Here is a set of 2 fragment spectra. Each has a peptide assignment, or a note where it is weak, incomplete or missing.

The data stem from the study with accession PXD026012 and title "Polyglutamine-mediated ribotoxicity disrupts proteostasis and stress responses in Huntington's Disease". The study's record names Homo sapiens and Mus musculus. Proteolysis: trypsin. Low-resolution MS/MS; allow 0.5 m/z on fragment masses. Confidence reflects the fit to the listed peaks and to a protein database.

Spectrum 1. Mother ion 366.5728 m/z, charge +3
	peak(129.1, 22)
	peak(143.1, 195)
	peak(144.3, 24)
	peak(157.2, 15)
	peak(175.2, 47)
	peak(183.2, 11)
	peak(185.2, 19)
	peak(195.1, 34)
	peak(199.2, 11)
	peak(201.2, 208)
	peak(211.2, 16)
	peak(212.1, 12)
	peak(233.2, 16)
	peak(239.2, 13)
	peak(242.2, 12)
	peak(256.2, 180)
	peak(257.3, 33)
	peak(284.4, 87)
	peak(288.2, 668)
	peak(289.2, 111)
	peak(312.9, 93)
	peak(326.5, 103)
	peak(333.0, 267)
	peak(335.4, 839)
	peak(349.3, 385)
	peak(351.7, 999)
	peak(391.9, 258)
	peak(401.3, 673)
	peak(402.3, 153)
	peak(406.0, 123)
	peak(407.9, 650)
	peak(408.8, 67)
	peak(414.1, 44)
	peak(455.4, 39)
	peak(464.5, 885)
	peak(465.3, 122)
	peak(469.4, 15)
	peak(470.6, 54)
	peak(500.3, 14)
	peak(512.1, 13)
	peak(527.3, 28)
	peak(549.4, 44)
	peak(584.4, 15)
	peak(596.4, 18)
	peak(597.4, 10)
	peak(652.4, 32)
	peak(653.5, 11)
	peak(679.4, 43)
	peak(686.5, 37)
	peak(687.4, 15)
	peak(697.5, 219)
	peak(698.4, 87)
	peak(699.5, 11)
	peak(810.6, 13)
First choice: [Carbamidomethyl]-LIKDGLIIR (0.80)
Ions assigned:
464.5 → y8^2
401.3 → y3
288.2 → y2
407.9 → y7^2
349.3 → b6^2
697.5 → b6
201.2 → y3^2
143.1 → a1 or b2^2
256.2 → a2
402.3 → y3 13C
406.0 → b7^2
284.4 → b2 or b5-NH3^2
698.4 → b6 13C
175.2 → y1
679.4 → b6-H2O
455.4 → y8-H2O^2
686.5 → y6
527.3 → b4
584.4 → b5
687.4 → y6 13C

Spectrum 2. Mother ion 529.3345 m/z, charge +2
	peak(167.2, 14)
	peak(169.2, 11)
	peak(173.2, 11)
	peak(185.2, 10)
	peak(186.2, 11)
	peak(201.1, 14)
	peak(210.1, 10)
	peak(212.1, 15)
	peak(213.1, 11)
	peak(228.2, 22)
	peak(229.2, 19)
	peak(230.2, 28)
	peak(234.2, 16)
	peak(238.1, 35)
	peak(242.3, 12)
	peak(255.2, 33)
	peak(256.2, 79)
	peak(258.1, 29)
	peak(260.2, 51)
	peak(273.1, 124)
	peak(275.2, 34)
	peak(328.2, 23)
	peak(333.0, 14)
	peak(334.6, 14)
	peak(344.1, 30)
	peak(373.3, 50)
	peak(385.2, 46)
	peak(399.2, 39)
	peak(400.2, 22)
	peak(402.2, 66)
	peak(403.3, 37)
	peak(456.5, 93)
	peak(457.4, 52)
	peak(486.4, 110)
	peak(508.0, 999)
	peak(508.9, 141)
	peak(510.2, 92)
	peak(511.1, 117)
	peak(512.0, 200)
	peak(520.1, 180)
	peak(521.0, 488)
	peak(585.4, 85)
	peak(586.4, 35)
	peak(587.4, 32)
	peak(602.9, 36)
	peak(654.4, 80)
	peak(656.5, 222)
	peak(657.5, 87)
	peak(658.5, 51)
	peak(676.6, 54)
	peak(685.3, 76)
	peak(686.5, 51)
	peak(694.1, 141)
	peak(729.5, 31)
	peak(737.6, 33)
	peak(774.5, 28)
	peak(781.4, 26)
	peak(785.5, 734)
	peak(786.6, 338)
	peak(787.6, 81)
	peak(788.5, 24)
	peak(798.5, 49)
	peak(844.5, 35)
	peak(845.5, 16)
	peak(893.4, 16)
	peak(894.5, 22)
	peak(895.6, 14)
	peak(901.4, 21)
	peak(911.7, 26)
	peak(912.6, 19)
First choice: [Carbamyl]-TKEAVLLLK (0.80)
Ions assigned:
785.5 → y7
786.6 → y7 13C
656.5 → y6
273.1 → b2
486.4 → y4
456.5 → b8^2
657.5 → y6 13C
585.4 → y5
256.2 → b2-NH3
685.3 → b6
402.2 → b3
260.2 → y2
373.3 → y3
798.5 → b7
385.2 → b3-NH3
586.4 → y5 13C
255.2 → b2-H2O
911.7 → b8
781.4 → b7-NH3
894.5 → b8-NH3
912.6 → b8 13C